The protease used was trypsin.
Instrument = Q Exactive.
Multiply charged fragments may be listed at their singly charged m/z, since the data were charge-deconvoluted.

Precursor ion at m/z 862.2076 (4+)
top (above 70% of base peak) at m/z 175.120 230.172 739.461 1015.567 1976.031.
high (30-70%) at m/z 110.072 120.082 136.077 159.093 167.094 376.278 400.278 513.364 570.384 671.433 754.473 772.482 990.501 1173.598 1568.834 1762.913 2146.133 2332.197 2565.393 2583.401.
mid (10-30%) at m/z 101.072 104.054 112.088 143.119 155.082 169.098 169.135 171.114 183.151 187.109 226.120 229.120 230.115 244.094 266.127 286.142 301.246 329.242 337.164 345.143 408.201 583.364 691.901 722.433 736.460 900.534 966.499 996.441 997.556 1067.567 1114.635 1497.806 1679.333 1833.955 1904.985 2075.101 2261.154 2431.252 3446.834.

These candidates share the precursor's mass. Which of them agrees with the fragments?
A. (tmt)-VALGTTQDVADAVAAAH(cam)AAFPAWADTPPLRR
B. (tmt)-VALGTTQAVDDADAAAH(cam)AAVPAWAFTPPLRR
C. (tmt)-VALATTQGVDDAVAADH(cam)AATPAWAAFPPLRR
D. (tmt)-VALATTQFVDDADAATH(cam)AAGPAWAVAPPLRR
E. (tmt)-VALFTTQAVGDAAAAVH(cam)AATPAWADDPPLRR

Result: A, (tmt)-VALGTTQDVADAVAAAH(cam)AAFPAWADTPPLRR. b and y ions matched in the spectrum: 22 for A, 12 for B, 11 for C, 4 for D and 4 for E.

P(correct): 0.85
Peaks accounted for:
739.46,y6
1015.57,b8
175.12,y1
230.17,intact tag
1976.03,y18
2332.20,y22
110.07,imm. H
120.08,imm. F
671.43,b5
1762.91,y15
159.09,imm. W
2146.13,y20
513.36,b3
570.38,b4
754.47,b6-18
400.28,b2
772.48,b6
1568.83,y14
1904.99,y17
1114.64,b9
266.13,internal AH(cam)
2261.15,y21
997.56,b8-18
329.24,b1
1833.96,y16
101.07,imm. Q
2075.10,y19
143.12,internal LG-28
345.14,internal TQD
112.09,imm. R-17
2431.25,y23
169.10,internal PA
722.43,y6-17
244.09,internal QD
171.11,internal LG
301.25,a1
1497.81,y13
900.53,b7
966.50,b18-17^2
230.12,internal TQ
286.14,internal DVA
337.16,internal AAH(cam)
408.20,internal AAAH(cam)